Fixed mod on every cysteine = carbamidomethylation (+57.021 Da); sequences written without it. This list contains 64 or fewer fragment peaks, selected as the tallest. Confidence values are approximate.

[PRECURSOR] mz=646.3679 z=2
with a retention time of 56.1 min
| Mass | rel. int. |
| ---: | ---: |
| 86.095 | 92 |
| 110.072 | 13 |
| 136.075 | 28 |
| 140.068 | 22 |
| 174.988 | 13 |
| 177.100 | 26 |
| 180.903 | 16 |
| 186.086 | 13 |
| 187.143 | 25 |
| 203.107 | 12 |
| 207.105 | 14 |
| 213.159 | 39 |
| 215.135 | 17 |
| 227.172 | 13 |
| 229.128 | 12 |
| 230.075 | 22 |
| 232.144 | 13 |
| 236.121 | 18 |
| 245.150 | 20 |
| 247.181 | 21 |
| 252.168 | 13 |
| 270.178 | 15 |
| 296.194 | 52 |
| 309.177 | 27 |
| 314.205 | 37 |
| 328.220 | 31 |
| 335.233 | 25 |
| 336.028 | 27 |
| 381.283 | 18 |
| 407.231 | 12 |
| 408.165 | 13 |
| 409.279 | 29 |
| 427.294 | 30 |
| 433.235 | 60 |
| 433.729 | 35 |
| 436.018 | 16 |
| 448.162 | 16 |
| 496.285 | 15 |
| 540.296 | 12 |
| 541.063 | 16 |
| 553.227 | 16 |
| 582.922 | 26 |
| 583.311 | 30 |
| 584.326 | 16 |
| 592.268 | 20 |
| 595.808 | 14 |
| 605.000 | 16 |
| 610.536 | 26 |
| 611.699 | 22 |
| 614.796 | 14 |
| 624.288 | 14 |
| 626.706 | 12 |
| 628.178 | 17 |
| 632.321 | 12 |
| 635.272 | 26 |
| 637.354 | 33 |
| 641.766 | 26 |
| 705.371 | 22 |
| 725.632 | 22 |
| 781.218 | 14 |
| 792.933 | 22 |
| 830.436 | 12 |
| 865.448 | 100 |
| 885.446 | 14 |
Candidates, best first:
- LVTLPANPPVDR (confidence 90%)
Theoretical neutral mass: 1290.7296 Da
Peak identities: 86.095 is immonium L/I, 213.159 is b2, 296.194 is b3-H2O, 314.205 is b3, 409.279 is b4-H2O, 427.294 is b4, 433.235 is y8 2+, 540.296 is y10 2+, 583.311 is y5, 637.354 is parent-H2O 2+, 865.448 is y8

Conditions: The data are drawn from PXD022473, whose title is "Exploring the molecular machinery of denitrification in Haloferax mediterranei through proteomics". Organism: Haloferax mediterranei ATCC 33500. Membrane pellet solubilised with Triton X-100, enriched by DEAE-Sepharose then Q-Sepharose; TCA precipitation, reduction, alkylation, trypsin in-solution digestion, C18 desalting; Agilent 1290 LC with AdvanceBio peptide mapping column, 6550 QTOF, positive ESI, Auto MS/MS top 20. The proteins were cleaved with trypsin. Fragmentation by CID.